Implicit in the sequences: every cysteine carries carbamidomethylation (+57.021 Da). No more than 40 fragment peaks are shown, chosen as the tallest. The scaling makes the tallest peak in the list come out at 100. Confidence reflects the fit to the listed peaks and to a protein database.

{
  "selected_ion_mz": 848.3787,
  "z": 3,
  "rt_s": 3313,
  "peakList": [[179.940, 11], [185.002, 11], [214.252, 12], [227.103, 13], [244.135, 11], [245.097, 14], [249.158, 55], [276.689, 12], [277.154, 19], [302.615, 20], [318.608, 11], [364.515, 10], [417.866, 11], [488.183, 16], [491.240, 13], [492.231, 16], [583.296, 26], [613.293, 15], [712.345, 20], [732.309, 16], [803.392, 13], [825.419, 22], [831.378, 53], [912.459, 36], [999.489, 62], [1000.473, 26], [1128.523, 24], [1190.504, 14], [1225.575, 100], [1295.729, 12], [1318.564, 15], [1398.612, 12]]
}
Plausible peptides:
* LYGGGHM[Oxidation]VPM[Oxidation]DQPESSLEFFNR [very strong, 99%]
Modified residues: oxidation on M7 and oxidation on M10; Mass error: -4.5 ppm; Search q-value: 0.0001; Protein: Carboxypeptidase (ASPBRDRAFT_148929, A0A1L9UNY5); Residues whose order the peaks leave open: L1-Y2, G3-M7, P9-D11, F19-R22
Interpreted peaks: y4 at 583.296, y5 at 712.345, y6 at 825.419, y7 at 912.459, y8 at 999.489, y9 at 1128.523, y10 at 1225.575, y10 2+ at 613.293, b2 at 277.154, b7 at 732.309, b8 at 831.378, b11 at 1190.504, b12 at 1318.564, y8-H2O 2+ at 491.240, a2 at 249.158, internal PE at 227.103

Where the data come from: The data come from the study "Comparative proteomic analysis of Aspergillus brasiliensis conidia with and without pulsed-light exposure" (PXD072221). Sample organism: Aspergillus brasiliensis CBS 101740. Conditions of this sample: strain: CBS 101740; material: conidia; treatment: pulsed light; dose: 1.24 J/cm2. enzyme=trypsin. What were the spectra measured on? Q Exactive HF.